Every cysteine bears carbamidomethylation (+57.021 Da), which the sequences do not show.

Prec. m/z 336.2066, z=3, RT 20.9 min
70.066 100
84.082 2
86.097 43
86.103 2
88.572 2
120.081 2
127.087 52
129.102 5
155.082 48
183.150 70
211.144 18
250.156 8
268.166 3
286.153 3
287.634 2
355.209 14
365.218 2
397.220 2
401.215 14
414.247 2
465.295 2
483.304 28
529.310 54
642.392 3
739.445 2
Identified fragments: 529.310 [y4], 642.392 [y5], 739.445 [y6], 155.082 [b2], 268.166 [b3], 365.218 [b4], 129.102 [y1-H2O], 414.247 [y3-H2O], 250.156 [b3-H2O], 127.087 [a2], 183.150 [int PI-CO], 211.144 [int PI], 286.153 [int T[+27.9949]R], 70.066 [imm P], 84.082 [imm K-NH3], 86.097 [imm L/I]
Interpretation: GPIPLPT[+27.9949]RK
Match confidence: fairly high
Mods: formylation on T7
Precursor error: +0.8 ppm
Bonds covered: 4 of 8
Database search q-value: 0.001
Neutral mass: 1005.598 Da
Residues whose order the peaks leave open: G1-P2, P6-K9

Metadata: The proteins underwent trypsin digestion. Fragmentation technique: HCD.